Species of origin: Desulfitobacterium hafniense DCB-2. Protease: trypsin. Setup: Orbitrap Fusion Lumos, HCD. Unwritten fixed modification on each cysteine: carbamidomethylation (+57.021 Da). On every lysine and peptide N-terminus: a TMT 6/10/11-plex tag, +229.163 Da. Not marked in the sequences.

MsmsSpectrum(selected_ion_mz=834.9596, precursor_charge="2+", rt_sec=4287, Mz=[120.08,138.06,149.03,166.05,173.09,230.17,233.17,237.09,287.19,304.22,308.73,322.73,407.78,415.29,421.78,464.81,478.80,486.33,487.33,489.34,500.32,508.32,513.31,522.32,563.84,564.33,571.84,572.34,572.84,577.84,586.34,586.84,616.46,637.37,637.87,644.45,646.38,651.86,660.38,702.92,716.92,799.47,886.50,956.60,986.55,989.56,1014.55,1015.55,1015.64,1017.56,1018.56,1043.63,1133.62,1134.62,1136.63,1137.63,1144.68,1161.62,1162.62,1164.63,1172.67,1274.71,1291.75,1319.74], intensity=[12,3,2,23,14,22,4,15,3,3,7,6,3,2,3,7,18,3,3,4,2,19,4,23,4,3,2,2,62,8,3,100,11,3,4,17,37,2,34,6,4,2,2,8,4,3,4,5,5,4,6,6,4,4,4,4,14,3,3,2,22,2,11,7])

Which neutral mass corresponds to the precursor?
The calculation (m/z − 1.00728) × 2 returns 1667.905 Da.

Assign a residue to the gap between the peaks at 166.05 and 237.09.
Between the peaks lies a gap of 71.04, matching alanine (A), for which the residue mass is 71.04.

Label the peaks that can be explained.
ion	m/z
y1	166.05
y2	237.09
b1	287.19
b2	644.45
b5	956.60
b5++	478.80
b6	1043.63
b6++	522.32
b7	1172.67
b7++	586.84
b8	1319.74
b8++	660.38
b9++	716.92
y2-CH4SO	173.09
b6-H2O++	513.31
b7-H2O++	577.84
b8-NH3++	651.86
a2	616.46
a6	1015.64
a7	1144.68
a8	1291.75
F immonium	120.08
tag ion	230.17

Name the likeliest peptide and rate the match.
  GKPTNSEFIAM[+15.9949] | 99%

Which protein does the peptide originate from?
Stage 0 sporulation protein A homolog (Dhaf_3481, B8FQ38), residues 251 to 261.

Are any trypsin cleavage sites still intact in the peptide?
Zero.

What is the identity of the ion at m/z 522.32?
The peak at m/z 522.32 is the ion b6++, which here means the first 6 residues (GKPTNS), charge 2+.